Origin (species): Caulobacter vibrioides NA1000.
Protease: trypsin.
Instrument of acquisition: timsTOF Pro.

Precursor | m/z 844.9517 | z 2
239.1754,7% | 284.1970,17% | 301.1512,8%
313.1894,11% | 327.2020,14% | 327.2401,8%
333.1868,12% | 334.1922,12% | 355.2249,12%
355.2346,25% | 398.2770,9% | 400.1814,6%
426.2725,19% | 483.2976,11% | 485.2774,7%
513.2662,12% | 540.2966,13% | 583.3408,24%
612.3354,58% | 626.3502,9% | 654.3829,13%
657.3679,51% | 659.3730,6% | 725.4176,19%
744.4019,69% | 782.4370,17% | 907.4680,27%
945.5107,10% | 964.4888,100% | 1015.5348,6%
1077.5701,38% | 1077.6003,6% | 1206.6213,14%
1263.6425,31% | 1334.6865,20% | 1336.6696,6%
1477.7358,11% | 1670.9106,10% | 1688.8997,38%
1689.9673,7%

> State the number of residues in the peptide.
Its length is 17 residues.

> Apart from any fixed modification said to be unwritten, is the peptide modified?
None to report.

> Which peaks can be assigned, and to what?
b3+ = 284.20, internal LAAA = 327.20, a4+ = 327.24, y3+ = 333.19, b4+ = 355.23, a5+ = 398.28, b5+ = 426.27, b6+ = 483.30, b7+ = 612.34, y6+ = 657.37, b8+ = 725.42, y7+ = 744.40, b9+ = 782.44, y8+ = 907.47, b10+ = 945.51, y9+ = 964.49, y10+ = 1077.57, y11+ = 1206.62, y12+ = 1263.64, y13+ = 1334.69, p+ = 1688.90

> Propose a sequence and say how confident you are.
VLAAAGELGYSPNLSAR (confidence 0.99)

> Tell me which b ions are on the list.
b3, b4, b5, b6, b7, b8, b9 and b10.

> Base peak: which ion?
At m/z 964.4888: y9+, corresponding to the last 9 residues (GYSPNLSAR), charge 1+.

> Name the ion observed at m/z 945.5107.
Peak at m/z 945.5107, assigned b10+: the first 10 residues (VLAAAGELGY), charge 1+.